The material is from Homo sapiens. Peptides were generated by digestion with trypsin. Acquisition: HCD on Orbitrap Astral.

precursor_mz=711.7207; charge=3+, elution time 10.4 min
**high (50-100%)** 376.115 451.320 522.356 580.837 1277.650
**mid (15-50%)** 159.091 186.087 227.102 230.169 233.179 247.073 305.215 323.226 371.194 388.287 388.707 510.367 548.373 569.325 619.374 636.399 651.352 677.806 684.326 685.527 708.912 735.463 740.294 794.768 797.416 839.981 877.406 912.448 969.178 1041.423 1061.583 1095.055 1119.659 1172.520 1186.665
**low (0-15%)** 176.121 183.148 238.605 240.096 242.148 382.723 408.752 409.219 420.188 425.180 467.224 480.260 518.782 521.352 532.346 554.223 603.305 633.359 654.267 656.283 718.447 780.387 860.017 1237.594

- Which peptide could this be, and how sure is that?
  {"LQEQNAIDMEIIVNAK(tmtpro)": "firm"}

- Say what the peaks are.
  {"451.320": "y1", "522.356": "y2", "376.115": "internal DME", "1172.520": "b10", "636.399": "y3", "735.463": "y4", "619.374": "y3-NH3", "371.194": "b3", "797.416": "b7", "684.326": "b6", "912.448": "b8", "305.215": "cleaved tag", "718.447": "y4-NH3", "242.148": "b2", "780.387": "b7-NH3"}

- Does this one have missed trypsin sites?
  Missed cleavages: none.

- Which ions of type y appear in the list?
  y1, y2, y3 and y4.

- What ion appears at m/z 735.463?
  The peak at m/z 735.463 comes from y4, that is, the last 4 residues (VNAK), charge 1+.